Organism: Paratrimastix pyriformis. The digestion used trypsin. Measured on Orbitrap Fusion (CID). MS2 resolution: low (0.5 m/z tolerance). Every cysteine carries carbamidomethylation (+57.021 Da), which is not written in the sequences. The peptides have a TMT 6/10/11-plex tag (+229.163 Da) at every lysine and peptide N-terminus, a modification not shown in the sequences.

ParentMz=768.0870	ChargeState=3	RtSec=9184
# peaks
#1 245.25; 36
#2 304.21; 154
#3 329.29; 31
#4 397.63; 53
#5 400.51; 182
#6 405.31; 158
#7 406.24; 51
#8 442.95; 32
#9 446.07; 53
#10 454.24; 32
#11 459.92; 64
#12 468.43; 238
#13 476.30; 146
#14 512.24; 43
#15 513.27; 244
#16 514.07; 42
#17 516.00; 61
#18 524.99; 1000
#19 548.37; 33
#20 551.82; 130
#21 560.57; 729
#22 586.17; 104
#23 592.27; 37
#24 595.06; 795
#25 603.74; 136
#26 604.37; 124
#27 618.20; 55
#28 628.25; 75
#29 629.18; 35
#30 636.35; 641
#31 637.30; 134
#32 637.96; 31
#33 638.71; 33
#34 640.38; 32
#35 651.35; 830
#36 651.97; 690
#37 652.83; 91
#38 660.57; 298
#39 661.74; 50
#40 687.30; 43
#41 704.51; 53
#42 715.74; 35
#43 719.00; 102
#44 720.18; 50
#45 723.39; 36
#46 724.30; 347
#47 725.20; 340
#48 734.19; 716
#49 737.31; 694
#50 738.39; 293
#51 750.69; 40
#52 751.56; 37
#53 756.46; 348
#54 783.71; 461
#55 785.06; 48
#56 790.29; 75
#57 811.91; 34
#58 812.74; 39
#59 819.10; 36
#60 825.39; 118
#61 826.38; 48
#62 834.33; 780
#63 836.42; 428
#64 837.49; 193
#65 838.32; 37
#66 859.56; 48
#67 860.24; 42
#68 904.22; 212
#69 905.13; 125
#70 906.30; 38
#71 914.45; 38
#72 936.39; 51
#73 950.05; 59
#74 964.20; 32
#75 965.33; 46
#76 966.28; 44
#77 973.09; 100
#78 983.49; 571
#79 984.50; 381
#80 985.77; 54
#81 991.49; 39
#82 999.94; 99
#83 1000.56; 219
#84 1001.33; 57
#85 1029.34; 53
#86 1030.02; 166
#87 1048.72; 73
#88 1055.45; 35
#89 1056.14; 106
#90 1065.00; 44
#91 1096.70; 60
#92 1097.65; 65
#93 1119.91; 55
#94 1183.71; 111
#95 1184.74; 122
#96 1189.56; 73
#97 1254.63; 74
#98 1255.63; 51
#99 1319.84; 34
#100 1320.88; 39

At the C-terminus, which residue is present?
That is arginine (R).

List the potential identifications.
VALPNPNLASLFVTCATER (0.99)

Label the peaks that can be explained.
  304.21 y2
  329.29 b1
  405.31 y3
  406.24 y3 iso1
  468.43 b7++
  476.30 y4
  513.27 b3
  524.99 b8++
  551.82 b9-H2O++ or b9-NH3++
  560.57 b9++
  595.06 b10-H2O++
  603.74 b10++
  636.35 y5
  637.30 y5 iso1
  651.35 b11-H2O++
  660.57 b11++
  734.19 b12++
  737.31 y6
  738.39 y6 iso1
  783.71 b13++
  834.33 b14++
  836.42 y7
  837.49 y7 iso1
  983.49 y8
  984.50 y8 iso1
  999.94 b17++
  1048.72 b8
  1096.70 y9
  1183.71 y10
  1254.63 y11
  1255.63 y11 iso1
  1319.84 b11